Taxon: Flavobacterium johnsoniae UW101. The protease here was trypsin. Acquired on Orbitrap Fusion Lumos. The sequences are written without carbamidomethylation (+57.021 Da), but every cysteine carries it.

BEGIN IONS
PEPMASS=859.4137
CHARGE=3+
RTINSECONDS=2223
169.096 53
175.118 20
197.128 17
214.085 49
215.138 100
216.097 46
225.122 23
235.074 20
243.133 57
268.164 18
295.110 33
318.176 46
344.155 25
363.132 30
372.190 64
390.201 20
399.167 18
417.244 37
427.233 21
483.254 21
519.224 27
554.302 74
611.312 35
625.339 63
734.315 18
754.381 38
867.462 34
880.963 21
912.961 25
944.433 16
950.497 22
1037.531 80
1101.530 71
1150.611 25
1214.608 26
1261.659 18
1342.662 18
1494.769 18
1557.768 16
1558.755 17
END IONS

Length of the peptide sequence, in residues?
It has 23 residues.

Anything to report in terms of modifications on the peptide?
Yes. Modification list: oxidation on M4 and oxidation on M15.

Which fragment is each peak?
318.176: y_3+ +GNK | 417.244: y_4+ +V | 554.302: y_5+ +H | 625.339: y_6+ +A | 754.381: y_7+ +E | 867.462: y_8+ +L | 1101.530: y_10+ +SM[+15.9949] | 1214.608: y_11+ +I | 1342.662: y_12+ +Q | 1557.768: y_14+ +SQ | 912.961: y_17++ +PAV | 243.133: b_2+ +EL | 390.201: b_3+ +F | 950.497: y_9-CH4SO+ | 1037.531: y_10-CH4SO+ | 1150.611: y_11-CH4SO+ | 880.963: y_17-CH4SO++ | 225.122: b_2-H2O+ | 372.190: b_3-H2O+ | 519.224: b_4-H2O+ | 734.315: b_6-H2O+ | 215.138: a_2+ | 169.096: internal PA | 216.097: internal SQ | 235.074: internal M[+15.9949]S | 268.164: internal PAV | 295.110: internal FM[+15.9949] | 344.155: internal SQQ | 363.132: internal M[+15.9949]SQ | 483.254: internal PAVSQ | 611.312: internal PAVSQQ

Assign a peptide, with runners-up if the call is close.
ELFM[+15.9949]SQPAVSQQISM[+15.9949]LEAHVGNK
Certainty: confident

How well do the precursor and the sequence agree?
From the calculated m/z, 859.4210, an error of -8.5 ppm follows.

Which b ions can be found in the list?
b2 and b3.